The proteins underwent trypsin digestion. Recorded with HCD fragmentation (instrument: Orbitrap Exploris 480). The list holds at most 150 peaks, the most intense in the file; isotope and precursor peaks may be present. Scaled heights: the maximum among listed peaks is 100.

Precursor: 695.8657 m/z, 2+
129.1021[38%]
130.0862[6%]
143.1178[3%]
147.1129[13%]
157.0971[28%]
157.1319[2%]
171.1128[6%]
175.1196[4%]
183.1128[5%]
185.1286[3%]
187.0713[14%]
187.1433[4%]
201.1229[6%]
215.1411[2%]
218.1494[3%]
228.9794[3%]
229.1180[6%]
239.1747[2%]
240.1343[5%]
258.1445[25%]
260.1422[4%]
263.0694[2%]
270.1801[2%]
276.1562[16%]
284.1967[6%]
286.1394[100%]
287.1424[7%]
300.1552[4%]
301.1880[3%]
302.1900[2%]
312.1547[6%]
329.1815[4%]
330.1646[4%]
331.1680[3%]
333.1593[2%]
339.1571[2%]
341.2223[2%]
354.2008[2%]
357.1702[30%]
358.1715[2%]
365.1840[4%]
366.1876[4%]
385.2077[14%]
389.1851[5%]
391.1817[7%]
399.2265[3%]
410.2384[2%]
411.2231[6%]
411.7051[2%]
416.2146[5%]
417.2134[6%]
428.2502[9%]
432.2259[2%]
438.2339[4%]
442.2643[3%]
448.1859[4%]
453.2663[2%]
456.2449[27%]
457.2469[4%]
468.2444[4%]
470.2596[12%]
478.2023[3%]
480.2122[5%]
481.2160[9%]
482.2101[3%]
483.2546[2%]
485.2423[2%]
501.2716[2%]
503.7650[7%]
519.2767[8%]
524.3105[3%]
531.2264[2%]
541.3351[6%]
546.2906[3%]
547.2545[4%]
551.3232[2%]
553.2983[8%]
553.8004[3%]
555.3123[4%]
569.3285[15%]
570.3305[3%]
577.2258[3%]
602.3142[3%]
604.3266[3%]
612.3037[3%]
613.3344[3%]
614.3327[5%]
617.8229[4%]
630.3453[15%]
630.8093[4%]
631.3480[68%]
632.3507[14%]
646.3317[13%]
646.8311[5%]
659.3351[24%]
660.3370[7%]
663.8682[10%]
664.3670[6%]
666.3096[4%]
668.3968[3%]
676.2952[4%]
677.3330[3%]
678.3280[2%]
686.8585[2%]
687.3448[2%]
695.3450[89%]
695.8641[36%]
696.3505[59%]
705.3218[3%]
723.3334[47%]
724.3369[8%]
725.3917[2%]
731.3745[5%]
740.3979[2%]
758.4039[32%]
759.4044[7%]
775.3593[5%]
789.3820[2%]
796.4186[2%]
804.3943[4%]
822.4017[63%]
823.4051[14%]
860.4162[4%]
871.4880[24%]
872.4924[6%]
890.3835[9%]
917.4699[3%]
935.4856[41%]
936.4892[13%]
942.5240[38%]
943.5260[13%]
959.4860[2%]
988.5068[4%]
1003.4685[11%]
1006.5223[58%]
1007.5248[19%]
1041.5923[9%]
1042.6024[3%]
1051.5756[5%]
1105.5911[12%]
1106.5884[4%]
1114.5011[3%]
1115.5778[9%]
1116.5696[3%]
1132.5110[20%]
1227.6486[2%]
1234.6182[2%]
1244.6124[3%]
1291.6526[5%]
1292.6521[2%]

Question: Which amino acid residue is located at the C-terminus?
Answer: Lysine, K.

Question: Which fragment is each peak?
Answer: 129.1021 a2, 130.0862 y1-17, 143.1178 VA-28 internal, 147.1129 y1, 157.0971 b2, 157.1319 AI-28 internal, 171.1128 VA internal, 185.1286 AI internal, 187.0713 GE internal, 201.1229 EV-28 internal, 229.1180 EV internal, 258.1445 a3, 270.1801 IVG internal, 276.1562 y2, 284.1967 VAI internal, 286.1394 b3, 287.1424 b3 isotope, 300.1552 EVA internal, 333.1593 GM(ox)K internal, 385.2077 b4, 391.1817 y3, 411.7051 y7^2, 417.2134 IVGM(ox) internal, 428.2502 a5, 432.2259 VGM(ox)K internal, 438.2339 b5-18, 448.1859 GM(ox)KD internal, 456.2449 b5, 457.2469 b5 isotope, 468.2444 y8^2, 501.2716 y4-18, 503.7650 y9^2, 519.2767 y4, 541.3351 a6, 551.3232 b6-18, 553.2983 y10^2, 553.8004 y10^2 isotope, 569.3285 b6, 570.3305 b6 isotope, 602.3142 y5-64, 614.3327 y12-64^2, 617.8229 y11^2, 646.3317 y12^2, 646.8311 y12^2 isotope, 659.3351 y6-64, 660.3370 y6-64 isotope, 663.8682 p-64^2, 664.3670 p-64^2 isotope, 666.3096 y5, 668.3968 b7, 686.8585 p-18^2, 695.8641 p^2, 705.3218 y6-18, 723.3334 y6, 724.3369 y6 isotope, 758.4039 y7-64, 759.4044 y7-64 isotope, 804.3943 y7-18, 822.4017 y7, 823.4051 y7 isotope, 871.4880 y8-64, 872.4924 y8-64 isotope, 917.4699 y8-18, 935.4856 y8, 936.4892 y8 isotope, 942.5240 y9-64, 943.5260 y9-64 isotope, 988.5068 y9-18, 1006.5223 y9, 1007.5248 y9 isotope, 1041.5923 y10-64, 1042.6024 y10-64 isotope, 1051.5756 b11-64, 1105.5911 y10, 1106.5884 y10 isotope, 1115.5778 b11, 1227.6486 y12-64, 1244.6124 b12, 1291.6526 y12, 1292.6521 y12 isotope

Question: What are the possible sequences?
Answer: VGEVAIVGM(ox)KDEK [secure, 99%]

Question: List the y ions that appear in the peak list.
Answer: y1, y2, y3, y4, y5, y6, y7, y8, y9, y10, y11 and y12.

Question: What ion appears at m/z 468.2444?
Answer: m/z 468.2444 is assigned as y8^2, that is, the last 8 residues (IVGMKDEK), charge 2+.

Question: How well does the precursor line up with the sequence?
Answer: That is an error of -0.4 ppm, since the calculated m/z is 695.8660.